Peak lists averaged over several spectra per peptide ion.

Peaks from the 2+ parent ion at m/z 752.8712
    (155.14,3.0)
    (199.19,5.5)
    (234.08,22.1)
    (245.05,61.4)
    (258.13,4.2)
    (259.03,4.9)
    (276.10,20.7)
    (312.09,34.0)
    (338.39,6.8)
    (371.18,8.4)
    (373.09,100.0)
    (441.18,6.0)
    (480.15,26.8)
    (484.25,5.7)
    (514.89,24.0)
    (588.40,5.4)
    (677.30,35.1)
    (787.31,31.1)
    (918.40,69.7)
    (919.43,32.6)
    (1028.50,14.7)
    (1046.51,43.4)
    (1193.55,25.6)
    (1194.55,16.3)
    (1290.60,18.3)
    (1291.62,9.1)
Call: DVPFQIEPVDMSK
Chance of being right: 99%
Alternative assignments: nothing close
Modified residues: none | Theoretical neutral mass: 1503.7279 Da | Backbone bonds with an ion: 6 of 12 | Order taken from the database: D1-V2, I6-V9, D10-M11, S12-K13
Peaks accounted for:
    (155.14,3.0) unassigned
    (199.19,5.5) unassigned
    (234.08,22.1) y_2
    (245.05,61.4) unassigned
    (258.13,4.2) unassigned
    (259.03,4.9) unassigned
    (276.10,20.7) unassigned
    (312.09,34.0) b_3
    (338.39,6.8) unassigned
    (371.18,8.4) unassigned
    (373.09,100.0) unassigned
    (441.18,6.0) b_4-18
    (480.15,26.8) y_4
    (484.25,5.7) unassigned
    (514.89,24.0) y_9-18^2
    (588.40,5.4) y_10-18^2
    (677.30,35.1) unassigned
    (787.31,31.1) y_7-18
    (918.40,69.7) y_8
    (919.43,32.6) y_8+i
    (1028.50,14.7) y_9-18
    (1046.51,43.4) y_9
    (1193.55,25.6) y_10
    (1194.55,16.3) y_10+i
    (1290.60,18.3) y_11
    (1291.62,9.1) y_11+i

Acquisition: Source organism: Zea mays. Peptides were fragmented with HCD. Low-resolution MS/MS; allow 0.5 m/z on fragment masses.